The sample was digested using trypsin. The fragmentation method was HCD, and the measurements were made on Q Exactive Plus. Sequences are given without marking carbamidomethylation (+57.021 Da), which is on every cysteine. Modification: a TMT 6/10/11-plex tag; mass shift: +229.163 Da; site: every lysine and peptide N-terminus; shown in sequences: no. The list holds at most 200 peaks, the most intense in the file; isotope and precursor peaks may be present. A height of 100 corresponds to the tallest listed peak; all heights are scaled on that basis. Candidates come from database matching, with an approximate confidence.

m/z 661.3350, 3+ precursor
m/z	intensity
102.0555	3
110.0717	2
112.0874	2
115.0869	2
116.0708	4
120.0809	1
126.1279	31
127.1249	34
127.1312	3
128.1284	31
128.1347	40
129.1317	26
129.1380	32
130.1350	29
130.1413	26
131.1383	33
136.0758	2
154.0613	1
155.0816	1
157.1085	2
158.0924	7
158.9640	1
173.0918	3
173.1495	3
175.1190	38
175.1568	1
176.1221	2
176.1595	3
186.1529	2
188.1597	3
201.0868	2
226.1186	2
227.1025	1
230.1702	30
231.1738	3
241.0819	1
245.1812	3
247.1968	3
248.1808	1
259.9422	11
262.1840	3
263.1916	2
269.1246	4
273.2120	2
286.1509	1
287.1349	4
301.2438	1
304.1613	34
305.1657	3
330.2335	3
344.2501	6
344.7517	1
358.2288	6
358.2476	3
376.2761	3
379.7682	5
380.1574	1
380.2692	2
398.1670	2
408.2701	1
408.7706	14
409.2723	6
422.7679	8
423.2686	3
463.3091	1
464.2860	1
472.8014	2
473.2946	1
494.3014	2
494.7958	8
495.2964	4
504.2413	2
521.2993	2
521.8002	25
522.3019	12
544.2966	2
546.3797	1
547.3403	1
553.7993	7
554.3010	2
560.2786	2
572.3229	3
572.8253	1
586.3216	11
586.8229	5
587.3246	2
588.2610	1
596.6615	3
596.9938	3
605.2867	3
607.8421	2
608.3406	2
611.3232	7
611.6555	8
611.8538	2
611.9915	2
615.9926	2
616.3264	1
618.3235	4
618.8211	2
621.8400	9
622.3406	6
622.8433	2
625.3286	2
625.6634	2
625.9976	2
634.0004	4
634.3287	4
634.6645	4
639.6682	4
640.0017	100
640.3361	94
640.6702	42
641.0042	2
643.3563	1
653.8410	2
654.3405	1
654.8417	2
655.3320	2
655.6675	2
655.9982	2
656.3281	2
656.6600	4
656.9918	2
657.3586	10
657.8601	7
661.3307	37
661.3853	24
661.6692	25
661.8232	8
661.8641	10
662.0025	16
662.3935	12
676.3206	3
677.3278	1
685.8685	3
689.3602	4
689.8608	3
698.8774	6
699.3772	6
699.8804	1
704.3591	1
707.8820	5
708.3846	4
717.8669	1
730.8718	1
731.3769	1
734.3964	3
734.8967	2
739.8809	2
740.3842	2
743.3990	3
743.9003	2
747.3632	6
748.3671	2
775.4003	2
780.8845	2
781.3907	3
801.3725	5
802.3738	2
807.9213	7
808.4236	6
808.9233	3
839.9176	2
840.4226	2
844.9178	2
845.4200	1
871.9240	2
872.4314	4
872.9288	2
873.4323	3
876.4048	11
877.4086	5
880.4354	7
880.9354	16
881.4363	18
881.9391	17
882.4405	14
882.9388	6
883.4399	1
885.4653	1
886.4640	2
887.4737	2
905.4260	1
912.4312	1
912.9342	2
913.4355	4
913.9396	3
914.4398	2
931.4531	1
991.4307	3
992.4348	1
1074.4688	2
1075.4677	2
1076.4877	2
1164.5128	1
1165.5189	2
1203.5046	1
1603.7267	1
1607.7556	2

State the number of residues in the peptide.
Residues: 13.

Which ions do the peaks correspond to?
- y1, 175.1190
- y2, 304.1613
- y4, 504.2413
- y5, 605.2867
- y6, 676.3206
- y7, 747.3632
- y8, 876.4048
- y9, 991.4307
- b1, 358.2288
- b2^2+, 358.2476
- b3^2+, 422.7679
- b5^2+, 553.7993
- b6^2+, 618.3235
- b7^2+, 653.8410
- b8^2+, 689.3602
- b9^2+, 739.8809
- b10^2+, 775.4003
- b11^2+, 839.9176
- y1-H2O, 157.1085
- y1-NH3, 158.0924
- y2-H2O, 286.1509
- y2-NH3, 287.1349
- y5-NH3, 588.2610
- y10-CH4SO, 1074.4688
- y11-CH4SO, 1203.5046
- y12-NH3, 1607.7556
- b9-H2O^2+, 730.8718
- a1, 330.2335
- p-CH4SO^3+, 640.0017
- p-H2O^3+, 655.3320
- p^3+, 661.3307
- imm E, 102.0555
- imm R-NH3, 112.0874
- intact tag, 230.1702
- reporter, 126.1279
- reporter, 127.1249
- reporter, 127.1312
- reporter, 128.1284
- reporter, 128.1347
- reporter, 129.1317
- reporter, 129.1380
- reporter, 130.1350
- reporter, 130.1413
- reporter, 131.1383
- y1 iso1, 176.1221
- intact tag iso1, 231.1738
- y2 iso1, 305.1657
- b3^2+ iso1, 423.2686
- b5^2+ iso1, 554.3010
- b6^2+ iso1, 618.8211
- p-CH4SO^3+ iso1, 640.3361
- p-CH4SO^3+ iso2, 640.6702
- p-CH4SO^3+ iso3, 641.0042
- b7^2+ iso1, 654.3405
- b7^2+ iso2, 654.8417
- p-H2O^3+ iso1, 655.6675
- p-H2O^3+ iso2, 655.9982
- p-H2O^3+ iso3, 656.3281
- p^3+ iso1, 661.6692
- p^3+ iso2, 662.0025
- y6 iso1, 677.3278
- b8^2+ iso1, 689.8608
- b9-H2O^2+ iso1, 731.3769
- b9^2+ iso1, 740.3842
- y7 iso1, 748.3671
- b11^2+ iso1, 840.4226
- y8 iso1, 877.4086
- y9 iso1, 992.4348
- y10-CH4SO iso1, 1075.4677

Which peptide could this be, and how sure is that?
QKEM[Oxidation]DEAATAEER, probability 99%